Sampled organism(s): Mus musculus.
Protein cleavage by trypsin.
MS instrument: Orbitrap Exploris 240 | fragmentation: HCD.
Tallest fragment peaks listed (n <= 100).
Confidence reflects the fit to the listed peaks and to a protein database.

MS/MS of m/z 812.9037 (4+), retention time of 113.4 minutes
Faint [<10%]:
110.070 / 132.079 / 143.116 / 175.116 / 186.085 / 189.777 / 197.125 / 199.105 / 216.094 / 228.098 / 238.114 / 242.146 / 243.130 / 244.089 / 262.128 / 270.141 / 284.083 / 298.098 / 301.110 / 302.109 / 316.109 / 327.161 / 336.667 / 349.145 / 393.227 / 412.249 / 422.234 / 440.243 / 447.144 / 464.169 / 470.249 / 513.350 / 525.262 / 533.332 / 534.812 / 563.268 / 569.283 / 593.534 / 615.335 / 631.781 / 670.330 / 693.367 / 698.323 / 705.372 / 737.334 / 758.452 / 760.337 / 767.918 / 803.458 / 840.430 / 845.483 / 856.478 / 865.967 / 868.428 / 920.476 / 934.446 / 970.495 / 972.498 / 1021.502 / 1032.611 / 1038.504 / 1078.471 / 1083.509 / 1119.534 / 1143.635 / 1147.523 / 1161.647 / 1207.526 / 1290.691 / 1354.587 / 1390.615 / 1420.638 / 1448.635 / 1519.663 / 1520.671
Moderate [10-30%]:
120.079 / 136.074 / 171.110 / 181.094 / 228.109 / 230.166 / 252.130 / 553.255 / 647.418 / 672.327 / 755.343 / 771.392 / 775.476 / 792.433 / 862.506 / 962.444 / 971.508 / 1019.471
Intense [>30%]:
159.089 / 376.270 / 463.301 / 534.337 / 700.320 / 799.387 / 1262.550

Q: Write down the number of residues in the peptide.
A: Length: 25 residues.

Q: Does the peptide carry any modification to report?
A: Yes; a TMT 6/10/11-plex tag on the N-terminus, carbamidomethylation on C2 and a TMT 6/10/11-plex tag on K25.

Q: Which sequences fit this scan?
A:
1. (tmt)-YC(cam)FVYGQDWAPTAGLEEGISQIASK(tmt) (99%)

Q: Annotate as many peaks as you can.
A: 534.337 -> y3; 799.387 -> b4; 159.089 -> Imm-W; 1262.550 -> b8; 463.301 -> y2; 700.320 -> b3; 376.270 -> y1; 647.418 -> y4; 962.444 -> b5; 862.506 -> y6; 120.079 -> Imm-F; 230.166 -> intact tag; 136.074 -> Imm-Y; 771.392 -> a4; 553.255 -> b2; 672.327 -> a3; 1019.471 -> b6; 181.094 -> int(PT-H2O); 171.110 -> int(GL); 775.476 -> y5; 252.130 -> int(APT-H2O); 1147.523 -> b7; 327.161 -> int(PTAG); 1032.611 -> y8; 464.169 -> int(YGQD); 216.094 -> int(SQ); 569.283 -> int(PTAGLE); 1520.671 -> b10 isotope; 186.085 -> int(GQ); 301.110 -> int(GQD); 244.089 -> int(QD); 1448.635 -> b9; 440.243 -> int(PTAGL); 1161.647 -> y9; 270.141 -> int(APT); 349.145 -> int(YGQ); 1519.663 -> b10; 1420.638 -> a9; 199.105 -> int(PT); 143.116 -> int(GL-CO); 242.146 -> int(QI); 1290.691 -> y10; 302.109 -> int(DW); 758.452 -> y5-NH3; 525.262 -> a2; 393.227 -> b1; 298.098 -> int(EEG-H2O); 316.109 -> int(EEG); 1119.534 -> a7; 243.130 -> int(LE); 1143.635 -> y9-H2O; 845.483 -> y6-NH3

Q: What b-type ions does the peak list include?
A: b1, b2, b3, b4, b5, b6, b7, b8, b9 and b10.

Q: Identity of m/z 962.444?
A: The peak at m/z 962.444 comes from b5, that is, the first 5 residues (YCFVY), charge 1+.